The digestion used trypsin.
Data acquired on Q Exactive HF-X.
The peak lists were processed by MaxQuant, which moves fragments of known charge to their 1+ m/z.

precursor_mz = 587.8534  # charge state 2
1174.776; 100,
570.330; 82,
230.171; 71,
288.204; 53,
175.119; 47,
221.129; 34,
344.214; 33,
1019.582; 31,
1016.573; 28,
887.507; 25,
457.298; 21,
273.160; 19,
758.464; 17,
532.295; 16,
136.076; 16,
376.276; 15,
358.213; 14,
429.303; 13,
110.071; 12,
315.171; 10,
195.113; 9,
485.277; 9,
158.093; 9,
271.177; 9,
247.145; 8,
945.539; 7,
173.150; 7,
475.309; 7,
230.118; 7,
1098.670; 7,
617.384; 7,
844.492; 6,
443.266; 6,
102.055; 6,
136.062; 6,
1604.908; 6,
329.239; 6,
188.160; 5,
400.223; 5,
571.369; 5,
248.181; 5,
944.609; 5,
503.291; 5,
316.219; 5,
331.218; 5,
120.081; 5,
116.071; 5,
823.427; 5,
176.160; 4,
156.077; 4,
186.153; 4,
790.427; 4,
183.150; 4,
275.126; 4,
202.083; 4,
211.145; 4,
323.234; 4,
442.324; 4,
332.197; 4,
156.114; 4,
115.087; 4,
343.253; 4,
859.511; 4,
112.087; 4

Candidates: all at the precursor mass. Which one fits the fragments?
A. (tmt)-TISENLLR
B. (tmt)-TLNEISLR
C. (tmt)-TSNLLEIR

C.

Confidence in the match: 95%
Ions assigned:
102.055 immonium E
112.087 immonium R-NH3
158.093 y1-NH3
175.119 y1
230.171 intact tag
271.177 y2-NH3
288.204 y2
331.218 b1
400.223 y3-NH3
532.295 b3
758.464 b5
844.492 y7
859.511 a6
887.507 b6